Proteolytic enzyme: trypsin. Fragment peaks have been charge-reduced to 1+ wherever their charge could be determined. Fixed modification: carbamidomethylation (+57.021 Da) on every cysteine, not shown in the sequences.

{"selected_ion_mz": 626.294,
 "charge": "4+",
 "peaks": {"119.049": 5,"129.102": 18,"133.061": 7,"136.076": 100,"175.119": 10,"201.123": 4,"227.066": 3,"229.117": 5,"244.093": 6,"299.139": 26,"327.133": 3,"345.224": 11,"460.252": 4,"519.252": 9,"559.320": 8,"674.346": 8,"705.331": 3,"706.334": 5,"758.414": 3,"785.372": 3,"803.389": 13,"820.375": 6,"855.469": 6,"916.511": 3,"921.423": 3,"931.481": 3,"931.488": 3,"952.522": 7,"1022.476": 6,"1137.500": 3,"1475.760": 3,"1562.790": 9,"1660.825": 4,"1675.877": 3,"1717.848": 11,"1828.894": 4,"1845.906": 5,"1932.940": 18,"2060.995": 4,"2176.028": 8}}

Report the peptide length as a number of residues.
Its length is 21 residues.

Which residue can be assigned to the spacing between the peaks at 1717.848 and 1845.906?
Gap of 128.058 observed, consistent with residue mass 128.059 for glutamine (Q).

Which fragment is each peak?
* 175.12 = y(1)
* 345.22 = y(3)
* 460.25 = y(4)
* 559.32 = y(5)
* 674.35 = y(6)
* 803.39 = y(7)
* 931.49 = y(8)
* 1660.83 = y(14)
* 1717.85 = y(15)
* 1845.91 = y(16)
* 1932.94 = y(17)
* 2061.00 = y(18)
* 2176.03 = y(19)
* 327.13 = b(2)
* 785.37 = y(7)-18
* 1828.89 = y(16)-17
* 299.14 = a(2)
* 244.09 = internal DQ
* 136.08 = immonium Y

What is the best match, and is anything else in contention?
* YYDQSQGPRPESYKEDVDVAR | 99%

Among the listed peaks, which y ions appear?
y1, y3, y4, y5, y6, y7, y8, y14, y15, y16, y17, y18 and y19.

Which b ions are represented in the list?
b2.